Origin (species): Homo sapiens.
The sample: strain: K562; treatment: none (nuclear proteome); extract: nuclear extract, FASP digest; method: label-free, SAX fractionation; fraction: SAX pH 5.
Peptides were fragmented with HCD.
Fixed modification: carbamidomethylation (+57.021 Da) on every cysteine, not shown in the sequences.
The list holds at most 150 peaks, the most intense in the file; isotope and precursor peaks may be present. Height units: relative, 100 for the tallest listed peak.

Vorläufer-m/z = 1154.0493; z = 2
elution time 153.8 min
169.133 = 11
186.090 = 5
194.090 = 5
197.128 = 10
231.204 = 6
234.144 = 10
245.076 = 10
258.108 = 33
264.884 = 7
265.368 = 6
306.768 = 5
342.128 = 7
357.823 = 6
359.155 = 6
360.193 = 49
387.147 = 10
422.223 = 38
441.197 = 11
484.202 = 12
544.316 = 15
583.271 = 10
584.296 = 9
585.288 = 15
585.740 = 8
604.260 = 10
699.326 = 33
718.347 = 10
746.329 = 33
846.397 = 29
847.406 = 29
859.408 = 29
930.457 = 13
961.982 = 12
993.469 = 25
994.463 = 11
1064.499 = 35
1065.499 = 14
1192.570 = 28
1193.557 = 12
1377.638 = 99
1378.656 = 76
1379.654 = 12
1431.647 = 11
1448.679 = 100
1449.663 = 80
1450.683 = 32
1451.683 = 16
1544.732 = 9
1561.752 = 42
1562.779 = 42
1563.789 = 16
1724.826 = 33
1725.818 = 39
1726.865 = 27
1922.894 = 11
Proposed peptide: AADEPVYIAGQQAFFNYSTSK, probability 0.99
Mods: none
Theoretical neutral mass: 2306.0855 Da
Precursor mass error: -0.6 ppm
Matched intensity: 66%
Order not fixed by the main ion series: A1-D3, G10-Q11, S18-T19, S20-K21
Fragment matches: PV-28 internal 169.133; PV internal 197.128; y2 234.144; DE internal 245.076; b3 258.108; DEP internal 342.128; a4 359.155; PVY internal 360.193; b4 387.147; y4 422.223; DEPV internal 441.197; b5 484.202; b6 583.271; y5 585.288; y6 699.326; b7 746.329; y7 846.397; y7 13C 847.406; b8 859.408; b9 930.457; y8 993.469; y8 13C 994.463; y9 1064.499; y9 13C 1065.499; y10 1192.570; y12 1377.638; y13-17 1431.647; y13 1448.679; y14-17 1544.732; y14 1561.752; y15 1724.826; y15 13C 1725.818